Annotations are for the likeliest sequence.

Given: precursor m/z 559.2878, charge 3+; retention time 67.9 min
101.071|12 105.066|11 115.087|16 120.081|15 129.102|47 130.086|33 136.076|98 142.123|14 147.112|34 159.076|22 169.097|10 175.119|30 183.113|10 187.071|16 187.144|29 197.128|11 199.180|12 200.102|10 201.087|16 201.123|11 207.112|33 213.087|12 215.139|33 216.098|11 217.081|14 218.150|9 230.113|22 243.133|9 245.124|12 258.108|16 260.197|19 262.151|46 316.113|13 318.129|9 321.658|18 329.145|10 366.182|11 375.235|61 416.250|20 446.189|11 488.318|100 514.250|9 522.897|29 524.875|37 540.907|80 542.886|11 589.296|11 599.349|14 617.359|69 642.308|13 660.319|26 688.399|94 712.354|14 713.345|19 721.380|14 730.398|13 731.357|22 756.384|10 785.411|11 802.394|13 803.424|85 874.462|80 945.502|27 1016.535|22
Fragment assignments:
imm. Q 101.071
internal-AD-28 159.076
y1 175.119
internal-IS-18 183.113
internal-AD 187.071
a2 187.144
b2-18 197.128
internal-QA 200.102
internal-AE 201.087
internal-IS 201.123
b2 215.139
internal-SE 217.081
internal-TQ 230.113
internal-EL 243.133
y2-17 245.124
internal-AAD 258.108
y2 262.151
internal-DAE 316.113
internal-TSE 318.129
internal-AAAD 329.145
y3 375.235
internal-SETQ 446.189
y4 488.318
b5-18 514.250
y5-18 599.349
y5 617.359
b6-18 642.308
b6 660.319
y6 688.399
b7-18 713.345
b7 731.357
y7-18 785.411
b8 802.394
y7 803.424
y8 874.462
y9 945.502
y10 1016.535
Assignment: LTSETQAAADAELISR
Assignment confidence: high, 99%
Elemental formula: C69H118N20O28
Monoisotopic mass: 1674.8424 Da
Error: -0.5 ppm
Bond coverage: 11 of 15
Measured neutral mass: 1674.842 Da
Residues whose order the peaks leave open: L1-T2, S3-Q6

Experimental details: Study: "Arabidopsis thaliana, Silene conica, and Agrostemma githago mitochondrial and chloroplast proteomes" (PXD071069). Sample conditions: organism: Arabidopsis thaliana; strain: Col-0; material: purified chloroplasts from rosette leaves; time: about 9 weeks after sowing; medium: potting mix, short day (10 h light); extract: PreOmics iST lysis, S-trap tryptic digest. Peptides were produced with trypsin as the protease. MS instrument: Q Exactive HF | fragmentation: HCD.